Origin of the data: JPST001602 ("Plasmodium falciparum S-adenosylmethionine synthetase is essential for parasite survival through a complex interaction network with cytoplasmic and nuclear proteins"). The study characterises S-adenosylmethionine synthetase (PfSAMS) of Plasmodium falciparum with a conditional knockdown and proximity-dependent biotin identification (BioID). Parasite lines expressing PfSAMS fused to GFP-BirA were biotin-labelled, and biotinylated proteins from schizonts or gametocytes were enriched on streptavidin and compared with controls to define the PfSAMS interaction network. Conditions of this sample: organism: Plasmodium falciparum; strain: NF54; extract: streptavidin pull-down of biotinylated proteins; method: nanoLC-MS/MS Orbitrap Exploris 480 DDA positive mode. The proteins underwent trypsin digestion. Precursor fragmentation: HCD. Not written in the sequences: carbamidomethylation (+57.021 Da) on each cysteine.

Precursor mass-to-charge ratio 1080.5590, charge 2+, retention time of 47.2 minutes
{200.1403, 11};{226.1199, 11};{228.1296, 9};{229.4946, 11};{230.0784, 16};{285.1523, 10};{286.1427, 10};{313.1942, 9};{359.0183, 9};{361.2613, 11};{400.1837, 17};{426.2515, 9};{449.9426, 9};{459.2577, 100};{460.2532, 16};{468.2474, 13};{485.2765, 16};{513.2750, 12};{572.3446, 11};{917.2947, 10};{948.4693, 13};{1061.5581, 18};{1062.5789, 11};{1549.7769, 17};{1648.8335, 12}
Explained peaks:
459.2577 y4+
572.3446 y5+
948.4693 y8+
1061.5581 y9+
286.1427 b3+
400.1837 b4+
513.2750 b5+
485.2765 a5+
226.1199 internal PQ
230.0784 internal DN
Proposed peptide: GIDNIVCDLVINFDIPQSK (confidence 90%)
Modifications: only the fixed ones; Molecular formula: C95H154N24O31S; Calculated mass: 2159.0933 Da; Mass error: +4.7 ppm; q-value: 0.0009; Precursor neutral mass: 2159.103 Da